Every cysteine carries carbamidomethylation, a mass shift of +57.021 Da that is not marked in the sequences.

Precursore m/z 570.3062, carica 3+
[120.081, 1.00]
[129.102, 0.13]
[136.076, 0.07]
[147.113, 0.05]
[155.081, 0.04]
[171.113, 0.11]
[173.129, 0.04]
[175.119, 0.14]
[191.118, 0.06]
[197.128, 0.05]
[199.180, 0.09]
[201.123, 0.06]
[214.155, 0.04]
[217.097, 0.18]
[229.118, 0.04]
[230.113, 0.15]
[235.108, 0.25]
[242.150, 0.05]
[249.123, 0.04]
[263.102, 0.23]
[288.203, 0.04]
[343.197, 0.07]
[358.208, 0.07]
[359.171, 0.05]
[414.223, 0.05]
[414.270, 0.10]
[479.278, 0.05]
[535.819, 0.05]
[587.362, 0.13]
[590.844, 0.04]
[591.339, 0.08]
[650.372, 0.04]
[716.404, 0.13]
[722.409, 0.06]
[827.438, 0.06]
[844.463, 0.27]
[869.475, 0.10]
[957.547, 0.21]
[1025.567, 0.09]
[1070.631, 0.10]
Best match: FDFTQLIQEGNKLR
Certainty: firm, 99%
Formula: C77H121N21O23; Calculated mass: 1707.8944 Da; Mass error: +1.4 ppm; Matched intensity: 70%; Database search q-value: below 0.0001; Observed mass: 1707.897 Da
Labelled peaks: imm(F) (120.08), y7 (844.46), a2 (235.11), b2 (263.10), y8 (957.55), int TQ (230.11), y1 (175.12), y5 (587.36), y6 (716.40), y9 (1070.63), y10-NH3++ (591.34), int TQL (343.20), y7-NH3 (827.44), int QL (242.15), y9++ (535.82), y7-NH3++ (414.22), y8++ (479.28), y2 (288.20), y10-H2O++ (590.84), y11++ (650.37), int FT (249.12), int QL-CO (214.16)

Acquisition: Organism: Aliivibrio salmonicida LFI1238. The proteins underwent trypsin digestion. MS instrument: Q Exactive | fragmentation: HCD.